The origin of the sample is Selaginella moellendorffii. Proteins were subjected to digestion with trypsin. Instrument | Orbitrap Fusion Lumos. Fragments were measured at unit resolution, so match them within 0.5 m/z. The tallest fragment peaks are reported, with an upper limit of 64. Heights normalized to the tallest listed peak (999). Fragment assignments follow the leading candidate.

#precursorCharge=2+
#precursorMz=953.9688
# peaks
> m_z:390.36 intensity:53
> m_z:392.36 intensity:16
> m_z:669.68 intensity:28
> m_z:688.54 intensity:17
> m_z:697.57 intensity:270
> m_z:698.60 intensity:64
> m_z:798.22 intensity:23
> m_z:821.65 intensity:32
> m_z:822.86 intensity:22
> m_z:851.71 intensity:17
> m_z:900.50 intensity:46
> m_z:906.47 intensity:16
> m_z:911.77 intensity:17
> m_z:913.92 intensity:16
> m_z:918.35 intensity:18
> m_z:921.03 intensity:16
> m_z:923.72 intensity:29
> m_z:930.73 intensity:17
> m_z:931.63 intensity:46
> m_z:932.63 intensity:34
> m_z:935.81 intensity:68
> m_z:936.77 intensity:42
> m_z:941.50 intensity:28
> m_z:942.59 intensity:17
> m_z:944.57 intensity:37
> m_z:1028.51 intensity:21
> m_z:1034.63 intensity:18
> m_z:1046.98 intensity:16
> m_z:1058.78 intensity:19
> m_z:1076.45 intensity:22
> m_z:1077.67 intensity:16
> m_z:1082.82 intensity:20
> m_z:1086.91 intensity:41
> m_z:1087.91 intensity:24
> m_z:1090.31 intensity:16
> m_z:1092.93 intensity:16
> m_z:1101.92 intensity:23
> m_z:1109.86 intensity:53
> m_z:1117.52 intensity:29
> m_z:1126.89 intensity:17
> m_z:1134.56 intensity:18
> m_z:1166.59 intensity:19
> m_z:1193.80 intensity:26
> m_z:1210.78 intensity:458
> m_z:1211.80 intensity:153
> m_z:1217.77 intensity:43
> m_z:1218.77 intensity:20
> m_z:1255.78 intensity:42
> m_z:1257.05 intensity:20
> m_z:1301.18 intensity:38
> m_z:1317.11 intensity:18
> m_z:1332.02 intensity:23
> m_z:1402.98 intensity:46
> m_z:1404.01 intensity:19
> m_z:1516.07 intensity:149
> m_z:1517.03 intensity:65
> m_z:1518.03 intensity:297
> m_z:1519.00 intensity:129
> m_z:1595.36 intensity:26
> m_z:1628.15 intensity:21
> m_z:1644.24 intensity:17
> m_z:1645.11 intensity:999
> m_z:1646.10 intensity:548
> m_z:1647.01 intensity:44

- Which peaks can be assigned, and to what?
  y7 821.65, y10 1210.78, y13 1518.03, b3 390.36, b6 697.57, b9 1086.91, b10 1217.77, b11 1332.02, b13 1516.07, b14 1645.11, y10-NH3 1193.80, b14-NH3 1628.15, a6 669.68, b6 isotope 698.60, b9 isotope 1087.91, y10 isotope 1211.80, b10 isotope 1218.77, b13 isotope 1517.03, y13 isotope 1519.00, b14 isotope 1646.10

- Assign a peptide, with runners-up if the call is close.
  FELPPLPYEMNALEPF
Conf.: 0.99